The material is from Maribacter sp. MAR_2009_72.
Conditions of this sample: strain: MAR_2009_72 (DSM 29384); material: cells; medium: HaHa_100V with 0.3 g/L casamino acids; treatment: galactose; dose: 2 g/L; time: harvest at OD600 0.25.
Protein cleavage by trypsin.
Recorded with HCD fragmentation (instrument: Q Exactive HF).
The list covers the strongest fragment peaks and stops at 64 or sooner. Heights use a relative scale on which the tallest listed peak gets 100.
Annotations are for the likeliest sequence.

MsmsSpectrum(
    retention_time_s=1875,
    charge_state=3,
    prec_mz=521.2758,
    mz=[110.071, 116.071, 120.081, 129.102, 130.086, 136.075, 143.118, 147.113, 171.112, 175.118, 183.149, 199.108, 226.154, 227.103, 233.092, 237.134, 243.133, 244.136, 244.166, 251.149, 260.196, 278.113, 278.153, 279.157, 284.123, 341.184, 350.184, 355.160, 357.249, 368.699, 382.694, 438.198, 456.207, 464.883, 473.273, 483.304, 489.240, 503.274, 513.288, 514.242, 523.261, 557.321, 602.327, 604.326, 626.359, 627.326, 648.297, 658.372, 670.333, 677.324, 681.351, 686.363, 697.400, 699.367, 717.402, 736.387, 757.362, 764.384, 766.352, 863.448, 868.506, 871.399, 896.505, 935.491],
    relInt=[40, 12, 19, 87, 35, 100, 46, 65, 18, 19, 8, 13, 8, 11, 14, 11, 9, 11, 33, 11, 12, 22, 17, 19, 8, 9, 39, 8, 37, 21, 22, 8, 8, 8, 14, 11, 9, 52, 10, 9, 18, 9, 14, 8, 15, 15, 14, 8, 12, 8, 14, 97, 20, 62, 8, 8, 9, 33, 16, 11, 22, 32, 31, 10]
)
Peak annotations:
ion	m/z
y1	147.113
y2	244.166
y5	473.273
y7	699.367
y7^2+	350.184
y9	935.491
b2	278.113
b4	514.242
b5	627.326
b6	764.384
b6^2+	382.694
b7	863.448
y1-H2O	129.102
y1-NH3	130.086
y2-H2O	226.154
y7-H2O	681.351
y7-H2O^2+	341.184
a6	736.387
int PEG	284.123
int PEGA	355.160
int PEGAT	456.207
imm(H)	110.071
imm(Y)	136.075
Candidate sequences: {"YNVHIHVPEGATPK": "firm, 99%"}
Intensity explained: 47% | Bonds covered: 8 of 13